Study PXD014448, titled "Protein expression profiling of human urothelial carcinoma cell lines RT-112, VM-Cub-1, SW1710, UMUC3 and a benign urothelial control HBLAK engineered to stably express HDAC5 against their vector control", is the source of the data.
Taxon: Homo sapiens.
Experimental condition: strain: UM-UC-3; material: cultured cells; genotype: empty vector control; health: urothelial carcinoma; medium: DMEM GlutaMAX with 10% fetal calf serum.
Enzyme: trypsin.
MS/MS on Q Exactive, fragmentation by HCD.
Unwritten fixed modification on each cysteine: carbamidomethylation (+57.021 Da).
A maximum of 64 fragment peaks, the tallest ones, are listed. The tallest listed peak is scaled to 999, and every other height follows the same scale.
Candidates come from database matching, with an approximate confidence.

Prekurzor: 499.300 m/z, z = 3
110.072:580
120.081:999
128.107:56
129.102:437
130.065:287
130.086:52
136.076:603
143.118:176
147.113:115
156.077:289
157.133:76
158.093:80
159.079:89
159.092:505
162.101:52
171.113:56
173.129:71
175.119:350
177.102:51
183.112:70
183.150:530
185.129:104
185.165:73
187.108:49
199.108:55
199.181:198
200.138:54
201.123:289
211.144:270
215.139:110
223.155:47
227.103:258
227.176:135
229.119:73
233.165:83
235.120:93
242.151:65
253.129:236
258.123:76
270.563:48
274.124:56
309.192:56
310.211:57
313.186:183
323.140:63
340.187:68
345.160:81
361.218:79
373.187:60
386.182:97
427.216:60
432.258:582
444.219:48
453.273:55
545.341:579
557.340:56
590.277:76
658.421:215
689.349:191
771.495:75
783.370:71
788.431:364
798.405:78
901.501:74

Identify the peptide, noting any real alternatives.
LAQVSPELLLASVR (99%)

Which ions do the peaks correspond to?
157.13 = a2 | 158.09 = y1-NH3 | 175.12 = y1 | 185.13 = b2 | 313.19 = b3 | 340.19 = int. PEL | 361.22 = y3 | 427.22 = int. SPEL | 432.26 = y4 | 453.27 = int. PELL | 545.34 = y5 | 658.42 = y6 | 771.50 = y7

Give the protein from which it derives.
Exportin-T (XPOT, O43592), residues 415 to 428.

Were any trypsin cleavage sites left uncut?
No site was missed.

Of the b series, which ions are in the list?
b2 and b3.